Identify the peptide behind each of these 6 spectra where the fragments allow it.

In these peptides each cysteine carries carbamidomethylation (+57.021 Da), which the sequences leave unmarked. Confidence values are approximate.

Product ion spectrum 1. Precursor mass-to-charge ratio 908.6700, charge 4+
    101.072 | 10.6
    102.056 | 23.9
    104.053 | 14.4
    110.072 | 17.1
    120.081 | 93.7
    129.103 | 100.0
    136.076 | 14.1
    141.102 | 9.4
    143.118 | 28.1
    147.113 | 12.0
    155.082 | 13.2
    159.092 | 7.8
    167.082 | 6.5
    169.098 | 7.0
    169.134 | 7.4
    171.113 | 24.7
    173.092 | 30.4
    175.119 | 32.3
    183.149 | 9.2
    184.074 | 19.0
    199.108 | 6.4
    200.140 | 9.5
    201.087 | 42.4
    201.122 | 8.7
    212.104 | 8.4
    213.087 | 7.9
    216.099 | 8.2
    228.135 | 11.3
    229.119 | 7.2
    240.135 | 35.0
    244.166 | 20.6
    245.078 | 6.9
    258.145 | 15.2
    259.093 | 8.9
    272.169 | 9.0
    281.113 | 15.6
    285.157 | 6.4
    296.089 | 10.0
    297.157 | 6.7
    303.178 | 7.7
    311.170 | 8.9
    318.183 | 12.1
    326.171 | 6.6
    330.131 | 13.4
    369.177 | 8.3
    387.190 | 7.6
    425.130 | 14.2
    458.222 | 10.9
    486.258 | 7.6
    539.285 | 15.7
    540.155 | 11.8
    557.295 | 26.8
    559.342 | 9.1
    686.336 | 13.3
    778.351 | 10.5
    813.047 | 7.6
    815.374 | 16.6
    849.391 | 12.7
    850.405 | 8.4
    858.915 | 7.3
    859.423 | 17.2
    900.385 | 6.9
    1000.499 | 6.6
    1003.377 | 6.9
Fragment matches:
| m/z | ion |
|---|---|
| 175.119 | y1 +R |
| 778.351 | y7 |
| 849.391 | y8 +A |
| 813.047 | y23+++ |
| 171.113 | b2 +GL |
| 311.170 | b4-H2O |
| 539.285 | b6-NH3 |
| 143.118 | a2 |
| 244.166 | a3 |
| 216.099 | int(GAS) |
| 285.157 | int(GLN) |
| 101.072 | imm. Q |
| 104.053 | imm. M |
| 110.072 | imm. H |
| 159.092 | imm. W |
Candidate sequences:
- GLTGLNINTQT[Phospho]PPRDGASAWANDVNHAAMSQADR via the M+2 peak [0.35]
- GLTGLNINTQTPPRDGAS[Phospho]AWANDVNHAAMSQADR via the M+2 peak [0.10]
- GLTGLNINT[Phospho]QTPPRDGASAWANDVNHAAMSQADR via the M+2 peak [0.05]
Neutral mass: 3630.651 Da (M+2 peak)

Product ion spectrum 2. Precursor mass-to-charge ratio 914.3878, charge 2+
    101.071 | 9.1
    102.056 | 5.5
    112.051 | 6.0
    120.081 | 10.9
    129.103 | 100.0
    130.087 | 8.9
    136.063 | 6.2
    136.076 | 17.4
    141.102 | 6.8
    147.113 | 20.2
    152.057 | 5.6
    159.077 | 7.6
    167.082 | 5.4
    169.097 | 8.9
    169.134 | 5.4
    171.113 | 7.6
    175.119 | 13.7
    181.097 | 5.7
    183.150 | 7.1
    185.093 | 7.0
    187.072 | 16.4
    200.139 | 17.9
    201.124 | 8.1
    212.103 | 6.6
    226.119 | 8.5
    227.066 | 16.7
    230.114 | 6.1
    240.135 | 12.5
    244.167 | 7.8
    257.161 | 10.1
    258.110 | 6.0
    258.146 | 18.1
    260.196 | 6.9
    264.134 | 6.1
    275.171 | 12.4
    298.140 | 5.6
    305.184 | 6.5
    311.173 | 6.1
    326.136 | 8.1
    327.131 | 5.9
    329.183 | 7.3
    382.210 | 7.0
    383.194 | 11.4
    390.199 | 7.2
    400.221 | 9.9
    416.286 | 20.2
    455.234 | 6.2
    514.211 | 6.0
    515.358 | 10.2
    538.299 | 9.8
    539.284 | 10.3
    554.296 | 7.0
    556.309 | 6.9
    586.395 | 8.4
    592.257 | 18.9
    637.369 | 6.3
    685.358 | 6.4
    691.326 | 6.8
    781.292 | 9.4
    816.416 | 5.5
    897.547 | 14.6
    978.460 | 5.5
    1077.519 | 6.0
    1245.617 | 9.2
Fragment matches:
| m/z | ion |
|---|---|
| 147.113 | y1 +K |
| 275.171 | y2 +Q |
| 390.199 | y3 +D |
| 592.257 | y5 +SD |
| 691.326 | y6 +V |
| 187.072 | b2 +DA |
| 258.110 | b3 +A |
| 129.103 | y1-H2O |
| 130.087 | y1-NH3 |
| 257.161 | y2-H2O |
| 258.146 | y2-NH3 |
| 978.460 | y9-H3PO4 |
| 1077.519 | y10-H3PO4 |
| 554.296 | b6-H3PO4 |
| 159.077 | a2 |
| 230.114 | a3 |
| 101.071 | imm. Q |
| 120.081 | imm. F |
Candidate sequences:
- DAAKS[Phospho]VVS[Phospho]FAVSDDQK via the M+1 peak [0.99]
Modified residues: phosphorylation on S5 and phosphorylation on S8
Bonds covered: 7 of 15
Species: Neurospora crassa
Neutral mass: 1826.761 Da (M+1 peak)

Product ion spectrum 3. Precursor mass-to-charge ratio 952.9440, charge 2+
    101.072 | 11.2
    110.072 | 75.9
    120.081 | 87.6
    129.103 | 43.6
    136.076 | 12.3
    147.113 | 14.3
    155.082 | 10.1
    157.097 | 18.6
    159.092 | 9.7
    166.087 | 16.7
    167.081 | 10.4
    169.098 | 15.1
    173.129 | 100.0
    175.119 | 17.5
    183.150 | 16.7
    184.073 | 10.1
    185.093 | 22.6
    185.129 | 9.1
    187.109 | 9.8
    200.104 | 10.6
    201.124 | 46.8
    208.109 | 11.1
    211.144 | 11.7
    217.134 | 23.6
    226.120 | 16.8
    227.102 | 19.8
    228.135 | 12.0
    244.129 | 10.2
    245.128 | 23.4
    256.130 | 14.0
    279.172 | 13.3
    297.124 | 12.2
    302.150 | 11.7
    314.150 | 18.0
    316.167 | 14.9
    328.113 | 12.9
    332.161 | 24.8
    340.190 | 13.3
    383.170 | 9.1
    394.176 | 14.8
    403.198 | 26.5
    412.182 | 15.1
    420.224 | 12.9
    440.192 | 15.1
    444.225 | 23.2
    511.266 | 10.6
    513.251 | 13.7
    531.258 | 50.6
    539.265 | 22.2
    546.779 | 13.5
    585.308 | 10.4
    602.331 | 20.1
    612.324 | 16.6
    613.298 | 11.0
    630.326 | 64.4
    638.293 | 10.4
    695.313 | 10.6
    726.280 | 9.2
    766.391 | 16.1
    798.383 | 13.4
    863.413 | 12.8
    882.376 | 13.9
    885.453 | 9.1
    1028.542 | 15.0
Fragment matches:
| m/z | ion |
|---|---|
| 166.087 | y1 +F |
| 279.172 | y2 +I |
| 185.093 | b2 +SP |
| 332.161 | b3 +F |
| 403.198 | b4 +A |
| 531.258 | b5 +Q |
| 630.326 | b6 +V |
| 885.453 | b9 +PGT |
| 167.081 | b2-H2O |
| 314.150 | b3-H2O |
| 513.251 | b5-H2O |
| 612.324 | b6-H2O |
| 613.298 | b6-NH3 |
| 766.391 | b8-H2O |
| 157.097 | a2 |
| 602.331 | a6 |
| 226.120 | int(GVS-H2O) |
| 244.129 | int(GVS) |
| 256.130 | int(PGT) |
| 302.150 | int(PFG) |
| 316.167 | int(PFA) |
| 444.225 | int(PFAQ) |
| 101.072 | imm. Q |
| 120.081 | imm. F |
Candidate sequences:
- SPFAQVPGTSS[Phospho]PFGVSIF [0.65]
- SPFAQVPGTS[Phospho]SPFGVSIF [0.15]
- SPFAQVPGTSSPFGVS[Phospho]IF [0.05]
Species: Neurospora crassa
Neutral mass: 1903.873 Da

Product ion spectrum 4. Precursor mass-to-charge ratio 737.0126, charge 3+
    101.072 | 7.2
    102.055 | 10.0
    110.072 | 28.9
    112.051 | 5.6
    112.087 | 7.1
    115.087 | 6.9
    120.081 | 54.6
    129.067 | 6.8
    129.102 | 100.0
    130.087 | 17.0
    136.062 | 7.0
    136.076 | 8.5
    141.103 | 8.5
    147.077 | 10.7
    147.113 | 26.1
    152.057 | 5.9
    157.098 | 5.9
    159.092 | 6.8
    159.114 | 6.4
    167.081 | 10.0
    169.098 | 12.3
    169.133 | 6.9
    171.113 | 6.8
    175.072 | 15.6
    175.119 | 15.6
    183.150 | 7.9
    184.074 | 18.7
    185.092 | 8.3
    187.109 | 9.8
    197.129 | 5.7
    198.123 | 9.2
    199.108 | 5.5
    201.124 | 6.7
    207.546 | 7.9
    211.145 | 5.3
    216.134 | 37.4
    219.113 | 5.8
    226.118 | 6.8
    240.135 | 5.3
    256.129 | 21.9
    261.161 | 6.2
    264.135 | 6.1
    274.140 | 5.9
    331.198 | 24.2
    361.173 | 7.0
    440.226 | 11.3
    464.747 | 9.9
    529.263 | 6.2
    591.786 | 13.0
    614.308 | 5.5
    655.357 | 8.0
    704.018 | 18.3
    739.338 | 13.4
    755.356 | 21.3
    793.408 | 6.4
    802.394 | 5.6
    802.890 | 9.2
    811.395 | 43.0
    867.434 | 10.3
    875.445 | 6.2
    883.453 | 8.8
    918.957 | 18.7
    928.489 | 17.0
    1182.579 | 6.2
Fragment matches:
| m/z | ion |
|---|---|
| 147.113 | y1 +K |
| 331.198 | y3 +PS |
| 175.072 | b2 +SS |
| 274.140 | b3 +V |
| 361.173 | b4 +S |
| 928.489 | b9 |
| 464.747 | b9++ |
| 614.308 | b12++ +PSD |
| 129.102 | y1-H2O |
| 130.087 | y1-NH3 |
| 216.134 | y2-H2O |
| 157.098 | y3-H2O++ |
| 529.263 | y5-H3PO4 |
| 755.356 | y7-H3PO4 |
| 883.453 | y8-H3PO4 |
| 1182.579 | y11-H3PO4 |
| 591.786 | y11-H3PO4++ |
| 811.395 | y15-H3PO4++ |
| 875.445 | y16-H3PO4++ |
| 918.957 | y17-H3PO4++ |
| 256.129 | b3-H2O |
| 147.077 | a2 |
| 704.018 | prec-H3PO4+++ |
| 141.103 | int(PA-CO) |
| 159.114 | int(SV-CO) |
| 167.081 | int(PS-H2O) |
| 169.098 | int(PA) |
| 185.092 | int(PS) |
| 187.109 | int(SV) |
| 440.226 | int(PARD) |
| 102.055 | imm. E |
| 112.087 | imm. R-NH3 |
Candidate sequences:
- SSVSKPARDPSDKPEES[Phospho]PSK via the M+1 peak [0.98]
Modified residues: phosphorylation on S17
Bonds covered: 7 of 19
Species: Neurospora crassa
Neutral mass: 2208.016 Da (M+1 peak)

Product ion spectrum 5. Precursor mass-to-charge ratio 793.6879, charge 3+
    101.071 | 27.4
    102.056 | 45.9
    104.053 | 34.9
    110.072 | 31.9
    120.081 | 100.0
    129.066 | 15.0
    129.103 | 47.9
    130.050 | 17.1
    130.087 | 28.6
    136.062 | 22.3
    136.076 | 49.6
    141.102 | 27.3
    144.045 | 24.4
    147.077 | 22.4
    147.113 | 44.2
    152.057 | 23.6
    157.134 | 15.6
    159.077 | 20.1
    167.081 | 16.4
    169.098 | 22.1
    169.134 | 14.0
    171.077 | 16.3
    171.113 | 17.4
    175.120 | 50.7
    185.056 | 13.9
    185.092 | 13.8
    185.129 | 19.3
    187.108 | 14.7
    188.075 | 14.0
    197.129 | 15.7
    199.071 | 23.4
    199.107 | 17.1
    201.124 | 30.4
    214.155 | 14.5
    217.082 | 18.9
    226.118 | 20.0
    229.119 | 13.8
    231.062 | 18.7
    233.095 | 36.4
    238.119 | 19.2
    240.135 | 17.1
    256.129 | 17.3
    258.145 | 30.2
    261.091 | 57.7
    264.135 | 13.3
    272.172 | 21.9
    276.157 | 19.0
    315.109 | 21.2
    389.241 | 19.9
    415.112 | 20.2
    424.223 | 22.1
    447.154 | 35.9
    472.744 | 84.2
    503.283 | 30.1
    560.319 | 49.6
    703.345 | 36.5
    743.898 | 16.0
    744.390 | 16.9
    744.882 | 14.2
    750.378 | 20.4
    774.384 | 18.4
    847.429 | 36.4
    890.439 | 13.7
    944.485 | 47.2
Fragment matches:
| m/z | ion |
|---|---|
| 175.120 | y1 +R |
| 750.378 | y8 |
| 847.429 | y9 +P |
| 424.223 | y9++ |
| 944.485 | y10 +P |
| 472.744 | y10++ |
| 890.439 | y19++ |
| 240.135 | int(SGL-H2O) |
| 258.145 | int(SGL) |
| 120.081 | imm. F |
Candidate sequences:
- S[Phospho]SSGLSDTLAGSSGFPPTSSGSVGR via the M+1 peak [0.15]
- SSS[Phospho]GLSDTLAGSSGFPPTSSGSVGR via the M+1 peak [0.10]
- SS[Phospho]SGLSDTLAGSSGFPPTSSGSVGR via the M+1 peak [0.10]
- SSSGLS[Phospho]DTLAGSSGFPPTSSGSVGR via the M+1 peak [0.10]
Neutral mass: 2378.042 Da (M+1 peak)

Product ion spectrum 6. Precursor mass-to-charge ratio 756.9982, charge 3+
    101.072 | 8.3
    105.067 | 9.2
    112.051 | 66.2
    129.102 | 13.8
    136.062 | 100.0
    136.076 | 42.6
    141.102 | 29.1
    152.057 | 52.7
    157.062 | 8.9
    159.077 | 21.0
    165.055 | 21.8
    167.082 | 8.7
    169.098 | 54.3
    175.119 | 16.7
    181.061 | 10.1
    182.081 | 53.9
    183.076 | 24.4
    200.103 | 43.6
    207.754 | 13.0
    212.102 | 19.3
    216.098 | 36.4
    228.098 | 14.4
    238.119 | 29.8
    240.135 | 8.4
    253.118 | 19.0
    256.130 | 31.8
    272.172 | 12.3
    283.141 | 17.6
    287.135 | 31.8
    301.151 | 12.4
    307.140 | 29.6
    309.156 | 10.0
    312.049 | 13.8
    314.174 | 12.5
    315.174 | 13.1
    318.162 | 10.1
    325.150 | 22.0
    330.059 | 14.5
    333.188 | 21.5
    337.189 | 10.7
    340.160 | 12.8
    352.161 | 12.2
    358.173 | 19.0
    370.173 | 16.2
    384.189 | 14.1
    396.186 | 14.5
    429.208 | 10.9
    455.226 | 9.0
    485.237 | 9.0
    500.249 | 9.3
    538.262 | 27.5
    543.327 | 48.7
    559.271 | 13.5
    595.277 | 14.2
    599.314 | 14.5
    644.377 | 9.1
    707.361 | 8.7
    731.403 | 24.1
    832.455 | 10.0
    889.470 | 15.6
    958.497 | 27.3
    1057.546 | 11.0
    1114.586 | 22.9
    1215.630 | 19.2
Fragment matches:
| m/z | ion |
|---|---|
| 182.081 | y1 +Y |
| 253.118 | y2 +A |
| 595.277 | y6 |
| 216.098 | b2 +SQ |
| 287.135 | b3 +A |
| 358.173 | b4 +A |
| 429.208 | b5 +A |
| 500.249 | b6 +A |
| 340.160 | b4-H2O |
| 101.072 | imm. Q |
| 136.076 | imm. Y |
Candidate sequences:
- SQAAAASGASSPAPNAS[Phospho]PAPASSAY [0.50]
- SQAAAASGASS[Phospho]PAPNASPAPASSAY [0.30]
- SQAAAASGAS[Phospho]SPAPNASPAPASSAY [0.05]
Species: Neurospora crassa
Neutral mass: 2267.973 Da

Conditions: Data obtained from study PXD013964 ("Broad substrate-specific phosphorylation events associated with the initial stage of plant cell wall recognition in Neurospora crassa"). In terms of species, the sample is from Neurospora crassa. Digested with trypsin. The mass spectrometer was Q Exactive.